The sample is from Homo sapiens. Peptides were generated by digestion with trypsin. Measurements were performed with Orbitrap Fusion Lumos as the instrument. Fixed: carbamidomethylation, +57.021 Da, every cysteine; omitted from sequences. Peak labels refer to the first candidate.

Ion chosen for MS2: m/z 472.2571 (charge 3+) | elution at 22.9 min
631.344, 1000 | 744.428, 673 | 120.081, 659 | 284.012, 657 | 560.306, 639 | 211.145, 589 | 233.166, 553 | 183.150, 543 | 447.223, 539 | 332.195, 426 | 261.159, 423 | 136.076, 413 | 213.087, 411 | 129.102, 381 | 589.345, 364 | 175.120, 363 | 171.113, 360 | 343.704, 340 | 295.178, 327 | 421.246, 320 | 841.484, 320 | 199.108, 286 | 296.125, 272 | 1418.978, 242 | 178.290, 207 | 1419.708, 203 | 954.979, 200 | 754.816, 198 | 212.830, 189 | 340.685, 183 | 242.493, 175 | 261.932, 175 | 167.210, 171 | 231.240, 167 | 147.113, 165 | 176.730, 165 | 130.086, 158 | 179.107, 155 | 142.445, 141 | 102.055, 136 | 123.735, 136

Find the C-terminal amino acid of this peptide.
Lysine (K)

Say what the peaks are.
* 631.344 = y6
* 744.428 = y7
* 120.081 = F immonium
* 560.306 = y5
* 211.145 = int. PL
* 233.166 = a2
* 183.150 = int. PL-CO
* 447.223 = y4
* 332.195 = y3
* 261.159 = b2
* 213.087 = int. PD
* 129.102 = y1-H2O
* 171.113 = int. TP-CO
* 421.246 = y8^2
* 841.484 = y8
* 199.108 = int. TP
* 147.113 = y1
* 130.086 = y1-NH3

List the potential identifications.
LFPDTPLALDANK, probability 99%

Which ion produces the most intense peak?
It is y6 at m/z 631.344: the last 6 residues (ALDANK), charge 1+.

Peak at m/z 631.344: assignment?
It is y6 at m/z 631.344: the last 6 residues (ALDANK), charge 1+.

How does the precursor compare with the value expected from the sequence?
Calc. m/z 472.2574, error -0.6 ppm.